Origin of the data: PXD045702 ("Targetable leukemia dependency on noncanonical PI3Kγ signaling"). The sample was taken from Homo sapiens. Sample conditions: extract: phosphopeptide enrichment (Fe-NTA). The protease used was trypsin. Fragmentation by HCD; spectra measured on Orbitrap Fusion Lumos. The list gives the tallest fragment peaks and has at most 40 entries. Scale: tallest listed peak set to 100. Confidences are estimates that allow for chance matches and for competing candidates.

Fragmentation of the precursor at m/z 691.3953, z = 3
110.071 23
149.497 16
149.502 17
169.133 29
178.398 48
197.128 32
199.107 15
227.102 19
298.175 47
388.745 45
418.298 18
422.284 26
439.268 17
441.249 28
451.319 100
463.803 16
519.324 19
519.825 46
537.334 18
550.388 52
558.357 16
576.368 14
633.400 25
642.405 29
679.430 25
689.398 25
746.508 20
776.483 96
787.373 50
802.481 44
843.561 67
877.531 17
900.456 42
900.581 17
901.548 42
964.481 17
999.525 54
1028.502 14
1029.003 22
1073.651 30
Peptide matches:
- [TMTpro]-LS[Phospho]AMLVPVTPEVK[TMTpro], 99%
Modified residues: a TMTpro tag on the N-terminus, phosphorylation on S2 and a TMTpro tag on K13
Explained intensity: 66%
Backbone bonds with an ion: 9 of 12
Organism: Homo sapiens
Measured neutral mass: 2071.164 Da
Residues the ladder does not order: S2-M4, P7-V8
Annotation:
169.133: internal VP-CO
197.128: internal VP
199.107: internal TP
227.102: internal PE
298.175: internal PVT
388.745: y4^2
418.298: b1
439.268: y5^2
441.249: internal MLVP
451.319: y1
537.334: y7^2
550.388: y2
558.357: b3-H3PO4
679.430: y3
689.398: b4-H3PO4
776.483: y4
787.373: b4
802.481: b5-H3PO4
877.531: y5
900.456: b5
901.548: b6-H3PO4
999.525: b6
1073.651: y7